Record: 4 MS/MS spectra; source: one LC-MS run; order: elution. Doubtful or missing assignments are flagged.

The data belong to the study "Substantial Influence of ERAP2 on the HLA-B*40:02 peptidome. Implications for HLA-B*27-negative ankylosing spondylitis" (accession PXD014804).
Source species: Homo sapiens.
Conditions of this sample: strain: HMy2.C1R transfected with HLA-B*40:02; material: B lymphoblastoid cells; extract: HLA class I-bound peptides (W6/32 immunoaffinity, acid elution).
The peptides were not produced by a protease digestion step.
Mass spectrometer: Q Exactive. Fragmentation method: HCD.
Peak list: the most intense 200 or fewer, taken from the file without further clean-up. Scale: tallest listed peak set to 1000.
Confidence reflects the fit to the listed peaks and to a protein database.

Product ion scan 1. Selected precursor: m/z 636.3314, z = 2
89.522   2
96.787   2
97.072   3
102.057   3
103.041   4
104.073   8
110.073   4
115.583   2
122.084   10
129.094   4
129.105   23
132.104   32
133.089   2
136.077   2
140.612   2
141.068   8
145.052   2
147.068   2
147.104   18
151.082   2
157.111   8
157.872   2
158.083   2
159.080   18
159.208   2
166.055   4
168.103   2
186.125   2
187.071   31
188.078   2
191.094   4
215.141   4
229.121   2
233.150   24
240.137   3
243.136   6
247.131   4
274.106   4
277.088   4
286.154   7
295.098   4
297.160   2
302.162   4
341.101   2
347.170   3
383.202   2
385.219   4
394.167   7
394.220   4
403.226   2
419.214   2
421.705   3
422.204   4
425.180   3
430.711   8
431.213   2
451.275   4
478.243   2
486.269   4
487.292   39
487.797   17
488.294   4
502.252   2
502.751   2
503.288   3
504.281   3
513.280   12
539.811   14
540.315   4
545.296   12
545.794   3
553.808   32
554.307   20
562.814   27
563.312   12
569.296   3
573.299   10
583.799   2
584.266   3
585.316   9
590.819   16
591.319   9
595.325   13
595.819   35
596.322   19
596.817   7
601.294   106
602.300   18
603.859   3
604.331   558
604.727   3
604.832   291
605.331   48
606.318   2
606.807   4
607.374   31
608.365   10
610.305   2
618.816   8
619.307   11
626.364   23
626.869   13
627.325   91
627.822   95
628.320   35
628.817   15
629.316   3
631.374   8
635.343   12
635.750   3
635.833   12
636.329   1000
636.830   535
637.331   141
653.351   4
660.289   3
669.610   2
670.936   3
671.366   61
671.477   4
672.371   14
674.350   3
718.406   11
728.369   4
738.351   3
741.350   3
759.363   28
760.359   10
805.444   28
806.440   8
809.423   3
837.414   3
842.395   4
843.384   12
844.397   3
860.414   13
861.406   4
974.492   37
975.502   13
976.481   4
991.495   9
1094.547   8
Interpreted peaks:
y1 +M(+15.99) 166.06
y5 671.37
b2 +RE 286.15
b4 +IS 486.27
b5 +D 601.29
b6 +H 738.35
b7 +V 837.41
b7^2+ 419.21
b9^2+ +LR 553.81
b5-17 584.27
b9-17^2+ 545.30
a5 573.30
a7 809.42
p-64^2+ 604.33
p-18^2+ 627.33
p-17^2+ 627.82
p^2+ 636.33
Imm-H 110.07
b9-17^2+ isotope 545.79
b9^2+ isotope 554.31
b5 isotope 602.30
p-64^2+ isotope 604.83
p-64^2+ 2nd isotope 605.33
p-17^2+ isotope 628.32
p-17^2+ 2nd isotope 628.82
p-17^2+ 3rd isotope 629.32
p^2+ isotope 636.83
p^2+ 2nd isotope 637.33
y5 isotope 672.37
Top hit: REISDHVLRM(+15.99)
Posterior probability: 0.80
Could also be: other [0.20]

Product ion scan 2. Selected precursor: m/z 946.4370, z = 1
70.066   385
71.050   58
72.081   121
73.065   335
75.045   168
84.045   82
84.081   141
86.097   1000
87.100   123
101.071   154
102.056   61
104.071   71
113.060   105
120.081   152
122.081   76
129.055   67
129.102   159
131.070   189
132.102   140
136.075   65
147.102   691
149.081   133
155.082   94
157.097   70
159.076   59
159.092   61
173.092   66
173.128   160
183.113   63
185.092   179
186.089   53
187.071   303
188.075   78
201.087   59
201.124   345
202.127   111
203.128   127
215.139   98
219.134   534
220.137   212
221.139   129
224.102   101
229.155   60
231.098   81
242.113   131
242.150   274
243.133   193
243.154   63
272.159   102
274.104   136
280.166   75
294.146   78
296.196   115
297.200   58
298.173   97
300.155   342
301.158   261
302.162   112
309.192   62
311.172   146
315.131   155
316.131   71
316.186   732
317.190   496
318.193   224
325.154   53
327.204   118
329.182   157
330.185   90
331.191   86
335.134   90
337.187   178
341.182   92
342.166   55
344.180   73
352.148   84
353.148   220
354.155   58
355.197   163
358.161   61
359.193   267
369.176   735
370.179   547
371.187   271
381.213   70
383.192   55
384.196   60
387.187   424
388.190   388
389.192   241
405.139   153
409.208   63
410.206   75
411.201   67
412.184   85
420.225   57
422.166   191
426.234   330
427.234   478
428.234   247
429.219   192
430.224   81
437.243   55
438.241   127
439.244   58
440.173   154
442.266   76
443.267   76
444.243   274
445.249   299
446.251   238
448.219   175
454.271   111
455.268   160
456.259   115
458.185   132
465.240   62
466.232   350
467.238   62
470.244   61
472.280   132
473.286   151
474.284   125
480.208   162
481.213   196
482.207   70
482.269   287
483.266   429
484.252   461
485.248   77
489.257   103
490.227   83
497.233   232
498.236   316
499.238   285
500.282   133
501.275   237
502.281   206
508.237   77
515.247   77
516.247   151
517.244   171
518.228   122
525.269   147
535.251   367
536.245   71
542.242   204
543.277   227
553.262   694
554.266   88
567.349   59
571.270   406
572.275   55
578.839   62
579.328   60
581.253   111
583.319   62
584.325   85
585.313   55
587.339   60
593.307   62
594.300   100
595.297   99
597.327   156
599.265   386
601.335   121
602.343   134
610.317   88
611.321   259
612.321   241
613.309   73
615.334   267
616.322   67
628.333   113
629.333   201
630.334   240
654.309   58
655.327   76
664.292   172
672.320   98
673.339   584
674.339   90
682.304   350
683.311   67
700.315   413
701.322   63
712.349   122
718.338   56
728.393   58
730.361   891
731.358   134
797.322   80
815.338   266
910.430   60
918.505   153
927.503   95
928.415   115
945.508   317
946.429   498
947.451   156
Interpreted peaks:
y1 +L 132.10
y4 +LED 489.26
y6 +PS 673.34
y7 +G 730.36
b3 +SEG 274.10
b5 +PS 458.19
b6 +L 571.27
b7 +E 700.32
b8 +D 815.34
y3-18 358.16
y6-18 655.33
y7-18 712.35
b4-18 353.15
b5-18 440.17
b6-18 553.26
b7-18 682.30
b8-18 797.32
a6 543.28
a7 672.32
p 946.43
int(GPS-18) 224.10
int(GPS) 242.11
int(PSL-18) 280.17
int(PSL) 298.17
int(GPSL) 355.20
int(PSLED) 542.24
Imm-P 70.07
Imm-E-18 84.05
Imm-L/I 86.10
Imm-E 102.06
Imm-L/I isotope 87.10
b4-18 isotope 354.16
b6-18 isotope 554.27
b6 isotope 572.28
y6 isotope 674.34
b7-18 isotope 683.31
b7 isotope 701.32
y7 isotope 731.36
Top hit: SEGPSLEDL
Posterior probability: 0.80
Could also be: ADSLPSEDL [0.15]
More than one peptide fits the precursor and some of the fragments.

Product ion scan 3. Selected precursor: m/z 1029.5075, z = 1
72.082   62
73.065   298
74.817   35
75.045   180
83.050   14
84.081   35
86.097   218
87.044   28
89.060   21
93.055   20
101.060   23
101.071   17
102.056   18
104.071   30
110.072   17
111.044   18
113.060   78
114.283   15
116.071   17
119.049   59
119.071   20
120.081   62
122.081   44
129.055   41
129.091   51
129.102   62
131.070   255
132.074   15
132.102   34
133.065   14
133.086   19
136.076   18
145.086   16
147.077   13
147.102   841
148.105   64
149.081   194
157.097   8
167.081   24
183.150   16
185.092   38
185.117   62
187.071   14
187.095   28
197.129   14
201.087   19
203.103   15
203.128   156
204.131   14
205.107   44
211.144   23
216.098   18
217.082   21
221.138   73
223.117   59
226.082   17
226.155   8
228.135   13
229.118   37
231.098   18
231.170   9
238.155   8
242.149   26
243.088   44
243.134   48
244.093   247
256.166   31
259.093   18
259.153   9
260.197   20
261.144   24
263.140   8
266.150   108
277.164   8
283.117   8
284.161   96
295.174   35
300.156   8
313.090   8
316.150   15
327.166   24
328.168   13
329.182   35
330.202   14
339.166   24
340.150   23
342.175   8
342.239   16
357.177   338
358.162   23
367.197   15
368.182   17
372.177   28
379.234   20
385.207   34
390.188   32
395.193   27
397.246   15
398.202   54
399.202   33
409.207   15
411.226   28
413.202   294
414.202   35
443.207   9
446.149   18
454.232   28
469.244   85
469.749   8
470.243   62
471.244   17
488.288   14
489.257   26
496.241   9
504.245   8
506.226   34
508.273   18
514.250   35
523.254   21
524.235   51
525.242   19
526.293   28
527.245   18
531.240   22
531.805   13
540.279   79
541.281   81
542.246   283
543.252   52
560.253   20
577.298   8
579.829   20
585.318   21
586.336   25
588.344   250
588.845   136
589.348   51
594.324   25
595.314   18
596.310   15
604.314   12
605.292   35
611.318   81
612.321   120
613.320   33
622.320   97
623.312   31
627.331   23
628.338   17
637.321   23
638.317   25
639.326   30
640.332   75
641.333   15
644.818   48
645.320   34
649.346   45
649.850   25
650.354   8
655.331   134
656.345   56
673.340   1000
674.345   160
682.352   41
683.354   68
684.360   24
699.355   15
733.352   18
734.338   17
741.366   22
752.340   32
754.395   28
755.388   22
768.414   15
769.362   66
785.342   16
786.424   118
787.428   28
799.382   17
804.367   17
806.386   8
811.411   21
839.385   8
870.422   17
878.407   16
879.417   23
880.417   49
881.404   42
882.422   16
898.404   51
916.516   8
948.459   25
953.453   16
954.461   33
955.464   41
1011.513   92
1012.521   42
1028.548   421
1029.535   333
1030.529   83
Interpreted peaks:
y1 +L 132.10
y2 +E 261.14
y3 +E 390.19
y4 +V 489.26
y6 +PS 673.34
y7 +L 786.42
b2 +NE 244.09
b3 +L 357.18
b4 +P 454.23
b6 +SV 640.33
b7 +E 769.36
b8 +E 898.40
y2-18 243.13
y3-18 372.18
y4-18 471.24
y6-18 655.33
y7-18 768.41
b5-18 523.25
b5-17 524.24
b6-18 622.32
b6-17 623.31
b7-17 752.34
a2 216.10
a3 329.18
a8 870.42
int(PSV-18) 266.15
int(PSV) 284.16
int(SVE) 316.15
int(VEE-18) 340.15
int(VEE) 358.16
int(LPSV) 397.25
int(PSVE) 413.20
int(PSVEE) 542.25
Imm-V 72.08
Imm-L/I 86.10
Imm-E 102.06
int(PSVE) isotope 414.20
b5-17 isotope 525.24
int(PSVEE) isotope 543.25
b6 isotope 641.33
y6 isotope 674.35
y7 isotope 787.43
Top hit: NELPSVEEL
Posterior probability: 0.99
Could also be: -
PTMs: none
Calculated monoisotopic mass: 1028.5026 Da
Mass error: -2.3 ppm
Intensity explained: 36%

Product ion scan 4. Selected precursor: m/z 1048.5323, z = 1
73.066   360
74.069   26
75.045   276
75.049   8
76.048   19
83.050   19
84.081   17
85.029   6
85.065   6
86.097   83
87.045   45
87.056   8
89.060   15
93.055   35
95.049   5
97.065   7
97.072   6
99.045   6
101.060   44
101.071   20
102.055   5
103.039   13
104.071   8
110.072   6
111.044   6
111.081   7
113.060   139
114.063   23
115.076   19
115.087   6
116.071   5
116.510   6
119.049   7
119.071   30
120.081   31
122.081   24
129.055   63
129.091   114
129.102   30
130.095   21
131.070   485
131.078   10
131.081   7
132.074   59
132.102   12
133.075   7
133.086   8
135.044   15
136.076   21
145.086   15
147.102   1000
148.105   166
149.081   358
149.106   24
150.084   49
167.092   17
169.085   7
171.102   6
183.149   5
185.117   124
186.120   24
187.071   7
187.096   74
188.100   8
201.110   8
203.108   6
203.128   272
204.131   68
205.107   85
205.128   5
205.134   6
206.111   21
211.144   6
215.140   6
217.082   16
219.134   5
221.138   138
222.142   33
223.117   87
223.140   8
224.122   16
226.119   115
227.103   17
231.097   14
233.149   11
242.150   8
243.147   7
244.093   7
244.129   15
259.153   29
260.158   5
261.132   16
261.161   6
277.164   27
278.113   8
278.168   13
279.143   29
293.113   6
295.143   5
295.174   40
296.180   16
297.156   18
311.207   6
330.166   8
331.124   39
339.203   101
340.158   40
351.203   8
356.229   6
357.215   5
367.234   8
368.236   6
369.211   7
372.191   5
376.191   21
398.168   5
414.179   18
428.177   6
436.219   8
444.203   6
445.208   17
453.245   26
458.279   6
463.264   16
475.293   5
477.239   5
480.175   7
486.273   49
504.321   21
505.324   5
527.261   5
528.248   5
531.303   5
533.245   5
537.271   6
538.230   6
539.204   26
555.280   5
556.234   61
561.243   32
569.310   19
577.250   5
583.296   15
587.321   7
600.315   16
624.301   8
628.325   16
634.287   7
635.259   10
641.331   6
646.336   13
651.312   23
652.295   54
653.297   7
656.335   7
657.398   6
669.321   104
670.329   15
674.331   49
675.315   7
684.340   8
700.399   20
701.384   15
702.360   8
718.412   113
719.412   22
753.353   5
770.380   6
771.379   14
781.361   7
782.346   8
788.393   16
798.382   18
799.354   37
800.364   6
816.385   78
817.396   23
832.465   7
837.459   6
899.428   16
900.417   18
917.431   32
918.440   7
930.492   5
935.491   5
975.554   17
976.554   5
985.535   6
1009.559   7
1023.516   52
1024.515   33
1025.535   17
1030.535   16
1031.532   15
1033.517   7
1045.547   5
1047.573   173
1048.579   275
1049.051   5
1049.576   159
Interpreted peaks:
y1 +I 132.10
y2 +T 233.15
y6 718.41
y7 +N 832.47
b2 +SE 217.08
b3 +N 331.12
b4 +P 428.18
b5 +Q 556.23
b6 +L 669.32
b7 +F 816.39
b8 +T 917.43
y2-18 215.14
y4-18 475.29
y6-18 700.40
y6-17 701.38
b5-18 538.23
b5-17 539.20
b6-18 651.31
b6-17 652.30
b7-18 798.38
b7-17 799.35
b8-18 899.43
b8-17 900.42
a7 788.39
Imm-L/I 86.10
Imm-N 87.06
Imm-Q 101.07
Imm-E 102.06
Imm-F 120.08
b6-17 isotope 653.30
b6 isotope 670.33
y6 isotope 719.41
b7 isotope 817.40
b8 isotope 918.44
Top hit: SENPQLFTI
Posterior probability: 0.90
Could also be: -
PTMs: none
Calculated monoisotopic mass: 1047.5237 Da
Mass error: +1.3 ppm
Intensity explained: 13%